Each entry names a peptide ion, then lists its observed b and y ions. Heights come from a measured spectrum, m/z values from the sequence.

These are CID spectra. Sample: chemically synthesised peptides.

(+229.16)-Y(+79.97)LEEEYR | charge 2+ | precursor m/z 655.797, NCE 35
<peaks>
{338.182, 829} <y2>
{467.225, 230} <y3>
{473.200, 90} <b1>
{586.284, 90} <b2>
{596.267, 220} <y4>
{715.327, 330} <b3>
{725.310, 30} <y5>
{838.394, 80} <y6>
{844.369, 400} <b4>
{973.412, 999} <b5>
{1136.475, 170} <b6>
</peaks>

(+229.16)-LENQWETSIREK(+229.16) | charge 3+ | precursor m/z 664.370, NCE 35
<peaks>
{343.254, 78} <b1>
{376.276, 172} <y1>
{387.755, 31} <y4++>
{431.271, 47} <y5++>
{472.297, 156} <b2>
{481.795, 999} <y6++>
{505.318, 187} <y2>
{546.317, 47} <y7++>
{586.340, 109} <b3>
{639.356, 62} <y8++>
{703.385, 62} <y9++>
{714.398, 312} <b4>
{743.896, 94} <b10++>
{760.407, 172} <y10++>
{808.418, 78} <b11++>
{824.928, 375} <y11++>
{861.536, 31} <y5>
{900.478, 172} <b5>
{962.583, 31} <y6>
{1029.520, 312} <b6>
{1091.626, 31} <y7>
{1130.568, 31} <b7>
{1217.600, 16} <b8>
{1277.705, 16} <y8>
</peaks>

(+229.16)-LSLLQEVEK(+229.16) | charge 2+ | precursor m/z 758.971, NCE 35
<peaks>
{343.254, 410} <b1>
{376.276, 709} <y1>
{430.286, 500} <b2>
{431.248, 100} <y5++>
{487.790, 80} <y6++>
{505.318, 569} <y2>
{543.370, 719} <b3>
{544.332, 210} <y7++>
{604.387, 779} <y3>
{656.454, 999} <b4>
{733.429, 659} <y4>
{784.513, 529} <b5>
{861.488, 759} <y5>
{913.556, 669} <b6>
{974.572, 709} <y6>
{1012.624, 390} <b7>
{1087.656, 260} <y7>
{1141.667, 569} <b8>
{1174.688, 829} <y8>
</peaks>

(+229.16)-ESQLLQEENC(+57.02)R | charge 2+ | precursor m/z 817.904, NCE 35
<peaks>
{335.150, 60} <y2>
{359.213, 350} <b1>
{418.172, 60} <y6++>
{446.245, 120} <b2>
{449.193, 400} <y3>
{574.303, 509} <b3>
{578.235, 450} <y4>
{687.387, 889} <b4>
{707.278, 210} <y5>
{800.472, 999} <b5>
{835.336, 290} <y6>
{928.530, 509} <b6>
{948.420, 460} <y7>
{1057.573, 519} <b7>
{1061.504, 340} <y8>
{1186.615, 460} <b8>
{1189.563, 100} <y9>
{1276.595, 649} <y10>
{1300.658, 150} <b9>
{1460.689, 60} <b10>
</peaks>

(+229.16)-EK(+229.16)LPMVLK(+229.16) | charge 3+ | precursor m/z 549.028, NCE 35
<peaks>
{359.213, 509} <b1>
{360.238, 20} <y4++>
{376.276, 230} <y1>
{408.764, 50} <y5++>
{415.281, 999} <b3++>
{463.807, 140} <b4++>
{489.360, 400} <y2>
{529.328, 430} <b5++>
{578.862, 460} <b6++>
{588.428, 300} <y3>
{635.404, 160} <b7++>
{643.935, 100} <y7++>
{716.471, 40} <b2>
{719.469, 90} <y4>
{816.521, 599} <y5>
{829.555, 110} <b3>
{929.606, 40} <y6>
{1057.648, 10} <b5>
{1156.716, 10} <b6>
{1269.801, 10} <b7>
</peaks>

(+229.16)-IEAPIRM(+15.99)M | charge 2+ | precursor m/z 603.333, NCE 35
<peaks>
{343.254, 250} <b1>
{455.290, 999} <b6++>
{472.297, 749} <b2>
{528.807, 250} <b7++>
{543.334, 500} <b3>
{734.369, 500} <y6>
{753.471, 250} <b5>
{863.411, 250} <y7>
</peaks>

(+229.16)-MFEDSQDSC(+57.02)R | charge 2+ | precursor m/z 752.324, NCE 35
<peaks>
{333.137, 100} <y5++>
{335.150, 30} <y2>
{361.211, 250} <b1>
{422.182, 999} <y3>
{508.279, 180} <b2>
{537.209, 60} <y4>
{637.322, 400} <b3>
{665.267, 30} <y5>
{839.381, 70} <b5>
{867.326, 170} <y7>
{967.439, 80} <b6>
{996.369, 90} <y8>
{1082.466, 859} <b7>
{1143.437, 210} <y9>
{1169.498, 70} <b8>
{1329.529, 50} <b9>
</peaks>

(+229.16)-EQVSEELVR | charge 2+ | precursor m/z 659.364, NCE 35
<peaks>
{274.187, 30} <y2>
{359.213, 260} <b1>
{387.271, 400} <y3>
{487.271, 270} <b2>
{516.314, 559} <y4>
{586.340, 370} <b3>
{645.357, 70} <y5>
{673.372, 150} <b4>
{732.389, 230} <y6>
{802.414, 579} <b5>
{831.457, 200} <y7>
{931.457, 999} <b6>
{959.516, 390} <y8>
{1044.541, 589} <b7>
{1143.609, 470} <b8>
</peaks>

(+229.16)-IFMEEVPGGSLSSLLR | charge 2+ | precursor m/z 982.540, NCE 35
<peaks>
{343.254, 110} <b1>
{490.323, 140} <b2>
{575.351, 20} <y5>
{621.363, 110} <b3>
{688.435, 20} <y6>
{750.406, 250} <b4>
{775.467, 20} <y7>
{832.489, 30} <y8>
{879.448, 999} <b5>
{889.510, 50} <y9>
{986.563, 210} <y10>
{1075.570, 10} <b7>
{1085.631, 250} <y11>
{1132.591, 10} <b8>
{1189.612, 10} <b9>
{1214.674, 180} <y12>
{1276.645, 10} <b10>
{1343.717, 170} <y13>
{1389.729, 10} <b11>
{1474.757, 140} <y14>
{1476.761, 10} <b12>
{1621.825, 260} <y15>
{1676.877, 10} <b14>
{1789.961, 30} <b15>
</peaks>

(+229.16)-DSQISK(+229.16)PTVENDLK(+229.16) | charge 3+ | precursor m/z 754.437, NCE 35
<peaks>
{345.197, 90} <b1>
{376.276, 90} <y1>
{432.229, 20} <b2>
{489.360, 549} <y2>
{559.335, 470} <b6++>
{560.288, 280} <b3>
{572.824, 20} <y8++>
{604.387, 60} <y3>
{607.861, 30} <b7++>
{658.385, 150} <b8++>
{673.372, 110} <b4>
{707.919, 160} <b9++>
{718.430, 190} <y4>
{760.404, 50} <b5>
{772.440, 280} <b10++>
{794.969, 190} <y10++>
{829.462, 120} <b11++>
{847.472, 130} <y5>
{851.511, 100} <y11++>
{886.975, 999} <b12++>
{915.540, 60} <y12++>
{943.517, 100} <b13++>
{946.541, 50} <y6>
{959.057, 160} <y13++>
{1047.588, 30} <y7>
{1117.662, 60} <b6>
{1144.641, 330} <y8>
{1543.873, 10} <b10>
</peaks>

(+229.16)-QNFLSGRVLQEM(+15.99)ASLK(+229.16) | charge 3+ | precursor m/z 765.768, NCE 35
<peaks>
{376.276, 500} <y1>
{647.429, 500} <y4>
{732.424, 500} <b4>
{738.924, 999} <y11++>
{751.420, 999} <b11++>
{969.538, 500} <y15++>
</peaks>

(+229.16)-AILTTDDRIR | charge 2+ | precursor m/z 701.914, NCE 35
<peaks>
{288.203, 150} <y2>
{301.207, 150} <b1>
{414.291, 225} <b2>
{444.304, 899} <y3>
{527.375, 175} <b3>
{551.814, 50} <y9++>
{558.317, 75} <b8++>
{559.331, 549} <y4>
{614.859, 624} <b9++>
{628.423, 350} <b4>
{674.358, 375} <y5>
{729.471, 125} <b5>
{775.406, 200} <y6>
{844.498, 999} <b6>
{876.453, 75} <y7>
{959.525, 999} <b7>
{989.537, 50} <y8>
{1102.621, 25} <y9>
{1115.626, 50} <b8>
{1228.710, 200} <b9>
</peaks>